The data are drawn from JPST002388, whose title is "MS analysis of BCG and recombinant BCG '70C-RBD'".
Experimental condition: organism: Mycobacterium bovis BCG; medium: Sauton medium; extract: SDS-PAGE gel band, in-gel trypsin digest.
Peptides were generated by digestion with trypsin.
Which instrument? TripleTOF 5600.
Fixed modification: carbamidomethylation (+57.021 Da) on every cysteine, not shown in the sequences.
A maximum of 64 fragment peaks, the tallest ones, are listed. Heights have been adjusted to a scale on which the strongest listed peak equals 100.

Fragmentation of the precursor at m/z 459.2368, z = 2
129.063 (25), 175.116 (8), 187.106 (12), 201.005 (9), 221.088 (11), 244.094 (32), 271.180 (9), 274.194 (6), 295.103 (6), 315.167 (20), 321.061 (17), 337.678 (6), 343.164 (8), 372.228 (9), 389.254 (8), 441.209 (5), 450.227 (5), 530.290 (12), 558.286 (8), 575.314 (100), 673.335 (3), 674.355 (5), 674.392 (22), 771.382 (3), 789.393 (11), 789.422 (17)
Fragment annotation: 175.116 is y1, 389.254 is y3, 575.314 is y5, 674.392 is y6, 789.422 is y7, 244.094 is b3, 343.164 is b4, 271.180 is y2-NH3, 372.228 is y3-NH3, 558.286 is y5-NH3, 315.167 is a4, 450.227 is precursor-H2O^2+
Call: GADVDATIR
Match confidence: near certain, 99%
Elemental formula: C37H64N12O15
Theoretical neutral mass: 916.4614 Da
Precursor error: -2.6 ppm
Share of listed intensity explained: 65%
Bond coverage: 5 of 8
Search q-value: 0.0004
Stretches of unproven order: G1-A2, D5-A6, T7-I8